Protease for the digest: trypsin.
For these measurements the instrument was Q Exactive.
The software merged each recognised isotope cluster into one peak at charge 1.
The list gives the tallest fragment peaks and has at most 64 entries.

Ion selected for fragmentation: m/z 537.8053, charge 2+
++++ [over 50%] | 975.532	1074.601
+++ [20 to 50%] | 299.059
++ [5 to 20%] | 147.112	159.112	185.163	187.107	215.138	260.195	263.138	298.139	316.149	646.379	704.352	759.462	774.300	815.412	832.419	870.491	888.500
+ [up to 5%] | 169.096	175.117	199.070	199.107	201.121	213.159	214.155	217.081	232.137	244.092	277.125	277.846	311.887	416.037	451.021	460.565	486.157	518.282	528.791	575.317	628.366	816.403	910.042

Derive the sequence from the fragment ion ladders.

Precursor m/z 537.8053, charge 2+, neutral mass 1073.596 Da.

y series read C-terminus first; origin at water plus a proton (19.018):
y1 147.112: +128.094 = K
y2 260.195: +113.083 = L/I
y4 518.282: +258.087 = maybe E + E
y5 646.379: +128.097 = K
y6 759.462: +113.083 = L/I
y7 888.500: +129.038 = E
y8 975.532: +87.032 = S
Gap from the last y ion to MH+: 99.07 = V

b-ion ladder, read starting at the N-terminus, from a single proton (1.007):
b2 187.107: +186.100 = possibly S + V
b3 316.149: +129.042 = E
b 815.412: +499.263 = a gap (residues unknown)
Last b ion to whole peptide (MH+, less water): 241.18 = possibly K + L/I

So far the sequence reads VSELK(258.087 Da)LK, with masses in place of the unread parts. Any L could be I.

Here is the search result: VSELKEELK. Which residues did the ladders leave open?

- EE: calculated 258.085, observed 258.087
Peptide mass: 1073.597 Da (calculated).

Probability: 0.99
Peaks accounted for: 147.112 y1, 260.195 y2, 518.282 y4, 646.379 y5, 759.462 y6, 888.500 y7, 975.532 y8, 187.107 b2, 316.149 b3, 815.412 b7, 628.366 y5-18, 870.491 y7-18, 169.096 b2-18, 298.139 b3-18, 159.112 a2, 1074.601 precursor, 199.070 int. SE-18, 217.081 int. SE